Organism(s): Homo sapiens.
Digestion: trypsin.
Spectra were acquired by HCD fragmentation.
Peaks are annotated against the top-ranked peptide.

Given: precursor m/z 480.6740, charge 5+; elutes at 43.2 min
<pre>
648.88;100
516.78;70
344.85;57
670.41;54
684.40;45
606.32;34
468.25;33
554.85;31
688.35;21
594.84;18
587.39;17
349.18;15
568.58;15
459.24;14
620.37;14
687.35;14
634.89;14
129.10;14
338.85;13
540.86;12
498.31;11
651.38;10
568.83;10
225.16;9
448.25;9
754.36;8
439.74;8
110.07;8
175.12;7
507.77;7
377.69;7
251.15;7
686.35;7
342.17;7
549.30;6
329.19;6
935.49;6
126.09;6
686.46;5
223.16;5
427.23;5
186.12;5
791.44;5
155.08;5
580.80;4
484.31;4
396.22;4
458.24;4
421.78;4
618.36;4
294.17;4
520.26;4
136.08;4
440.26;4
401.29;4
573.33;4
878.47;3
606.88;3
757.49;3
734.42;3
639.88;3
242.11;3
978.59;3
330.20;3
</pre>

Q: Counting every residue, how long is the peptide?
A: Residue count: 25.

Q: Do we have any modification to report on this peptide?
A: No.

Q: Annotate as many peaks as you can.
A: internal PG (155.08); y1 (175.12); internal GK (186.12); internal PGS (242.11); y11³⁺ (344.85); y3 (349.18); y8²⁺ (396.22); internal PGSGK (427.23); y9²⁺ (439.74); b9-NH3²⁺ (440.26); y4 (448.25); y10-H2O²⁺ (459.24); y10²⁺ (468.25); b10²⁺ (498.31); y11-H2O²⁺ (507.77); y11²⁺ (516.78); y5 (549.30); b11²⁺ (554.85); y13²⁺ (580.80); y6 (606.32); b12²⁺ (620.37); b13-H2O²⁺ (639.88); b13²⁺ (648.88); b14²⁺ (684.40); y7 (734.42); y8 (791.44); y9 (878.47); y10 (935.49); b10-NH3 (978.59)

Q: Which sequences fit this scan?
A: {"GASARLLRAVIMGAPGSGKGTVSSR": "99%"}